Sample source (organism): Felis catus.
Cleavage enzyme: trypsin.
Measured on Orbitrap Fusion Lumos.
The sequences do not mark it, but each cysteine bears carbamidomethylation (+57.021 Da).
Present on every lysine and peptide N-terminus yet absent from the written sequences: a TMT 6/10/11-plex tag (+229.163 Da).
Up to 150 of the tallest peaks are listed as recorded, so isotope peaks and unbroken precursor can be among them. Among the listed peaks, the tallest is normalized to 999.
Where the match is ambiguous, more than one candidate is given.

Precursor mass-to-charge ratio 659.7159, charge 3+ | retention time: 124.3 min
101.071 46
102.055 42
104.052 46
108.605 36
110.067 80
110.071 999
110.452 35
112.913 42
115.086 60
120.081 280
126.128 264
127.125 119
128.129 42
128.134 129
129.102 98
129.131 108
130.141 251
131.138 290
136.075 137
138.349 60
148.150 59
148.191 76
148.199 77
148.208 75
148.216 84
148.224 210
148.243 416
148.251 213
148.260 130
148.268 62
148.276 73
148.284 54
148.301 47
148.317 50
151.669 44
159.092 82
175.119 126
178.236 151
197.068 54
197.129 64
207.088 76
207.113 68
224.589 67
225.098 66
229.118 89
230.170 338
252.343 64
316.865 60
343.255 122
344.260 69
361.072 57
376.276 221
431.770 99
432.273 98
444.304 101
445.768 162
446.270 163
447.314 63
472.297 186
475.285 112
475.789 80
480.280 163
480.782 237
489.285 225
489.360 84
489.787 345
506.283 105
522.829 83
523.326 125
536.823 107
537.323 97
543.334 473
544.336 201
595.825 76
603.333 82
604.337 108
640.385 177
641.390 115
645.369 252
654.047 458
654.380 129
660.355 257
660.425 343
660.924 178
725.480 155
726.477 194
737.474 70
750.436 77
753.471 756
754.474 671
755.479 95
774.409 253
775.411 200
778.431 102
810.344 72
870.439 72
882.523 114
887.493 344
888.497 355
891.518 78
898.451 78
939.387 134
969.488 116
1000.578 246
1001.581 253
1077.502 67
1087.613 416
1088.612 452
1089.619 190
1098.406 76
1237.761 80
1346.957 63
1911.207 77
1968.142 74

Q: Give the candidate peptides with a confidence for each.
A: IEAPLHSLLEQTQLR (99%)

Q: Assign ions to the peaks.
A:
| m/z | ion |
|---|---|
| 101.07 | immonium Q |
| 102.06 | immonium E |
| 110.07 | immonium H |
| 126.13 | tag reporter |
| 127.13 | tag reporter |
| 128.13 | tag reporter |
| 128.13 | tag reporter |
| 129.13 | tag reporter |
| 130.14 | tag reporter |
| 131.14 | tag reporter |
| 175.12 | y1 |
| 207.09 | int HS-H2O |
| 225.10 | int HS |
| 230.17 | cleaved tag |
| 343.26 | b1 |
| 444.30 | a2 |
| 445.77 | b6²⁺ |
| 446.27 | b6²⁺ 13C |
| 472.30 | b2 |
| 480.28 | b7-H2O²⁺ |
| 489.29 | b7²⁺ |
| 536.82 | b8-H2O²⁺ |
| 537.32 | b8-H2O²⁺ 13C |
| 543.33 | b3 |
| 544.34 | b3 13C |
| 640.39 | b4 |
| 641.39 | b4 13C |
| 645.37 | y5 |
| 725.48 | a5 |
| 753.47 | b5 |
| 754.47 | b5 13C |
| 755.48 | b5 13C2 |
| 774.41 | y6 |
| 775.41 | y6 13C |
| 887.49 | y7 |
| 888.50 | y7 13C |
| 1000.58 | y8 |
| 1001.58 | y8 13C |
| 1087.61 | y9 |
| 1088.61 | y9 13C |
| 1089.62 | y9 13C2 |

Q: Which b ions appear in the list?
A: b1, b2, b3, b4, b5, b6 and b7.

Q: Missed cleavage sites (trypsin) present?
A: Zero.